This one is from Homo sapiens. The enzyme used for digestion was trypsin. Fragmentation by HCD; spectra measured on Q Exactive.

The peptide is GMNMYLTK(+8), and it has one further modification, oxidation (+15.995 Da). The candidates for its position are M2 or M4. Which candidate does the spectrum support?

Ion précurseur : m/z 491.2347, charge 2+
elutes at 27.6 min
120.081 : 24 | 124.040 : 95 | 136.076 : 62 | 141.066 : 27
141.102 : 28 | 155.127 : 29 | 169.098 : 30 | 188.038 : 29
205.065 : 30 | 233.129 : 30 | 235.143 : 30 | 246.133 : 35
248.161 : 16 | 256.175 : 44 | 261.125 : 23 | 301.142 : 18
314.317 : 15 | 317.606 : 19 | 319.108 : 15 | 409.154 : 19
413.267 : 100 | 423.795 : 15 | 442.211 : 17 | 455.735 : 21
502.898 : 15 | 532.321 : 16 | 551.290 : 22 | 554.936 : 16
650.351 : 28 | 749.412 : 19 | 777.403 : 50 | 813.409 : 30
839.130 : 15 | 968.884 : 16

ion(s): b2 at 205.065, b3 at 319.108 and y6 at 777.403 | fits: M2 | does not fit: M4. The answer is M2, corresponding to GM(ox)NMYLTK(+8).

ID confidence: very high
Ion assignments: [(155.127, "y1"), (256.175, "y2"), (532.321, "y4"), (777.403, "y6"), (205.065, "b2"), (319.108, "b3"), (141.066, "b2-CH4SO"), (409.154, "int(NMY)"), (136.076, "immonium Y")]